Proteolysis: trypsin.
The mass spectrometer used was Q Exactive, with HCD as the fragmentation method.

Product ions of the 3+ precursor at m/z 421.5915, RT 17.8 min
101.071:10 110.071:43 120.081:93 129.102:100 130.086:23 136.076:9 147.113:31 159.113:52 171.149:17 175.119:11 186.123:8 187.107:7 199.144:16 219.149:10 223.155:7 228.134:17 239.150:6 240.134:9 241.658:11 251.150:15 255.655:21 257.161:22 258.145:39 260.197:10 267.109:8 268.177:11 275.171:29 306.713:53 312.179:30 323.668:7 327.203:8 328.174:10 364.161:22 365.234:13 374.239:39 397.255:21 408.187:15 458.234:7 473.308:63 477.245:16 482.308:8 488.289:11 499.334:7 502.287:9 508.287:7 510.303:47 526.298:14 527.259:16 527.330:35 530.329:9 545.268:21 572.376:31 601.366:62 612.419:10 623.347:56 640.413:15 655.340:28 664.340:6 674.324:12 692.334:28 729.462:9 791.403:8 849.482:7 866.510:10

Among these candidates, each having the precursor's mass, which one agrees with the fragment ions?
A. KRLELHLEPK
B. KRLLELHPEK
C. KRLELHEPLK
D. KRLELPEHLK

D.

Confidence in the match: 0.99
What each peak is: 147.11 (y1) | 260.20 (y2) | 397.26 (y3) | 526.30 (y4) | 623.35 (y5) | 312.18 (y5^2) | 527.33 (b4) | 640.41 (b5) | 866.51 (b7) | 502.29 (b8^2) | 129.10 (y1-18) | 130.09 (y1-17) | 508.29 (y4-18) | 268.18 (b2-17) | 510.30 (b4-17) | 255.66 (b4-17^2) | 849.48 (b7-17) | 499.33 (a4) | 612.42 (a5) | 364.16 (internal-PEH) | 477.25 (internal-LPEH) | 110.07 (imm H)
Probably co-isolated: GKGASGSFVVVQK, charge 3, m/z 421.91; its peaks: 186.12 (b2) | 275.17 (y2) | 374.24 (y3) | 458.23 (b6) | 473.31 (y4) | 545.27 (b7) | 572.38 (y5) | 692.33 (b8) | 791.40 (b9)